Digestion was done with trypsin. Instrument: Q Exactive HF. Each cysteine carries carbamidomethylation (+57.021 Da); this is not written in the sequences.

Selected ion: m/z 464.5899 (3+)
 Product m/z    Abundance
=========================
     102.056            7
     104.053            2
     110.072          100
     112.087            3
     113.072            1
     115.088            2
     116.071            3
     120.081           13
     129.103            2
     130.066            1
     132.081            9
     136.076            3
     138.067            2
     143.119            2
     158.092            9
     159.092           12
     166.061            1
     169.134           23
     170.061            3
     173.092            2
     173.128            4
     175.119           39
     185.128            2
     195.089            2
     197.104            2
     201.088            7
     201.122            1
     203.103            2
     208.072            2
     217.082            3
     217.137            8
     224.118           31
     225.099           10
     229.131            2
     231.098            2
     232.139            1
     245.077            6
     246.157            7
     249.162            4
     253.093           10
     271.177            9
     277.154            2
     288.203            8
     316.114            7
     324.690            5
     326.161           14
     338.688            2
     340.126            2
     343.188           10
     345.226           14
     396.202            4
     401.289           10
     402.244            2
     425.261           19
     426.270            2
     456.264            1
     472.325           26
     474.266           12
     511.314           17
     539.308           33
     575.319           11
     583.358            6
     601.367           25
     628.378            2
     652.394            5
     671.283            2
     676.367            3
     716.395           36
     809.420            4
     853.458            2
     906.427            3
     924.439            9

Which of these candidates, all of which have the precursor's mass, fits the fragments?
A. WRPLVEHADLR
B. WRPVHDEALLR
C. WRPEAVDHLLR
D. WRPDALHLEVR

B, peptide WRPVHDEALLR. Counting the matched b and y ions gives 5 for A, 12 for B, 4 for C and 2 for D.

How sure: 99%
Peak labels:
175.119 y(1)
288.203 y(2)
401.289 y(3)
472.325 y(4)
601.367 y(5)
716.395 y(6)
853.458 y(7)
343.188 b(2)
539.308 b(4)
676.367 b(5)
338.688 b(5)^2
396.202 b(6)^2
158.092 y(1)-NH3
271.177 y(2)-NH3
583.358 y(5)-H2O
326.161 b(2)-NH3
511.314 a(4)
173.092 internal-EA-CO
185.128 internal-AL
201.088 internal-EA
217.082 internal-DE-CO
225.099 internal-HD-CO
245.077 internal-DE
253.093 internal-HD
316.114 internal-DEA
102.056 E immonium
110.072 H immonium
112.087 R-NH3 immonium
159.092 W immonium